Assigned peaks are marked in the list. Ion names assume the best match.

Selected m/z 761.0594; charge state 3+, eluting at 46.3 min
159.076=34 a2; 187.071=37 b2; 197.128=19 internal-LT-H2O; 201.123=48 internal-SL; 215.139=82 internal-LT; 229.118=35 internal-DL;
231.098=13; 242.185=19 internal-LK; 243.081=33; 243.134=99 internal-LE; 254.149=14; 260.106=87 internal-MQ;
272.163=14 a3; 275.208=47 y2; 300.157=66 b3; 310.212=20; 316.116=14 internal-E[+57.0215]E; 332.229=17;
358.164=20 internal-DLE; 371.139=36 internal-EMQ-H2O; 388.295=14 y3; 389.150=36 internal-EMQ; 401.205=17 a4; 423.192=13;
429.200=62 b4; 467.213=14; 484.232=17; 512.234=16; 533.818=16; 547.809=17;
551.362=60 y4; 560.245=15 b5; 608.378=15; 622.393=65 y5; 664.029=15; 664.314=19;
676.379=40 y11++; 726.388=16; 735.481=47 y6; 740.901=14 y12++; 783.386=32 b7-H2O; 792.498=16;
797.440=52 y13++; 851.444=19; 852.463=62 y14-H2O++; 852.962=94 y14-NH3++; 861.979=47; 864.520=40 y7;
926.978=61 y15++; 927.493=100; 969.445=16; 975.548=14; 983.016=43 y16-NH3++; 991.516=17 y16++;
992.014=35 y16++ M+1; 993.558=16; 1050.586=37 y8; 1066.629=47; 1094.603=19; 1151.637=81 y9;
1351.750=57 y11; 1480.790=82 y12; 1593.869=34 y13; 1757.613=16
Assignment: ADLEMQIESLTE[+57.0215]ELAYLKK
Estimated probability: 60%
Other possibilities: none found
Measured neutral mass: 2280.156 Da

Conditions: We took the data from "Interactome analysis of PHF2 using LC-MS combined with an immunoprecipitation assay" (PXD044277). The sample was sourced from Homo sapiens. Peptides were generated by digestion with trypsin. Setup: Q Exactive, HCD.